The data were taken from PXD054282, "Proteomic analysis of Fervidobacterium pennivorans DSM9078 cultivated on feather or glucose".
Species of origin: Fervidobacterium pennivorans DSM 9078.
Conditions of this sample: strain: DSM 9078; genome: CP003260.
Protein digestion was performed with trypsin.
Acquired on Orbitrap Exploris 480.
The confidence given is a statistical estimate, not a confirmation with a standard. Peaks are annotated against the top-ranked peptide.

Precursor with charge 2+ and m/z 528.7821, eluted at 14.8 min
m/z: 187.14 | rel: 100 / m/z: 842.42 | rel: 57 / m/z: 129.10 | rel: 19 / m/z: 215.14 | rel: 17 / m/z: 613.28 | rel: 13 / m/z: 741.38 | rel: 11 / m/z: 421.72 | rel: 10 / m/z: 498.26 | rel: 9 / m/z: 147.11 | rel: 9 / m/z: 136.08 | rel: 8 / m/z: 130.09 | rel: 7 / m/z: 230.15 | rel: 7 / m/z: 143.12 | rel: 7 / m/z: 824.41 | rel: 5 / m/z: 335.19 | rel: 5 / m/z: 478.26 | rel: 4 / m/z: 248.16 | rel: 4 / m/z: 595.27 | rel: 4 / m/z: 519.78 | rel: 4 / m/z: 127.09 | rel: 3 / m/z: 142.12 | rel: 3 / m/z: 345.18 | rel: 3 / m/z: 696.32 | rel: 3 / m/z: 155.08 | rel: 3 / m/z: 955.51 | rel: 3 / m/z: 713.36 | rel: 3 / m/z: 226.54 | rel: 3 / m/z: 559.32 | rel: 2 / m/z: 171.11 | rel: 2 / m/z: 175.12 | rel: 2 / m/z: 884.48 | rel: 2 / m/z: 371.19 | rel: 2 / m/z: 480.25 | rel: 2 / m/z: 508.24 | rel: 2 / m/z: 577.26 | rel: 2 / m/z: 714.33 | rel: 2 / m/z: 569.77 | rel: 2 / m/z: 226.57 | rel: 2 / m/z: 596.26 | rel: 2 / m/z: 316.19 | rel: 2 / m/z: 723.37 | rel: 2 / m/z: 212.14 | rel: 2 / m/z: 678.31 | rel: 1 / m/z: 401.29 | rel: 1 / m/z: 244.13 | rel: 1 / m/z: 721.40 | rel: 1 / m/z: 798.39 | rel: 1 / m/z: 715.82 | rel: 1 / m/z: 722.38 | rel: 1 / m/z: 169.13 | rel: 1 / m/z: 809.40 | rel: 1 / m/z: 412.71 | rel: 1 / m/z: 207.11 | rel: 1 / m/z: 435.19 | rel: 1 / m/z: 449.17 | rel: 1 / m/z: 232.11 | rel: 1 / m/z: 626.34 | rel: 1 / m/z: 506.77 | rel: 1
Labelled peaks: 147.11 = y1 +K | 248.16 = y2 +T | 335.19 = y3 +S | 498.26 = y4 +Y | 613.28 = y5 +D | 741.38 = y6 +K | 371.19 = y6^2 | 842.42 = y7 +T | 421.72 = y7^2 | 955.51 = y8 +I | 478.26 = y8^2 | 215.14 = b2 +TI | 316.19 = b3 +T | 809.40 = b7 | 129.10 = y1-H2O | 130.09 = y1-NH3 | 230.15 = y2-H2O | 480.25 = y4-H2O | 595.27 = y5-H2O | 723.37 = y6-H2O | 824.41 = y7-H2O | 412.71 = y7-H2O^2 | 187.14 = a2 | 519.78 = precursor-H2O^2 | 244.13 = int(KD) | 345.18 = int(TKD) | 508.24 = int(TKDY) | 136.08 = imm. Y
Likeliest peptide: TITKDYSTK
Assignment confidence: confident, 99%
Monoisotopic mass: 1055.5499 Da
Mass error: -0.2 ppm
Backbone bonds with an ion: 8 of 8
Protein match: Dipeptidase, putative (Ferpe_1227, H9UCS2)
Position in protein: 199-207
Taxon: Fervidobacterium pennivorans
Stretches of unproven order: none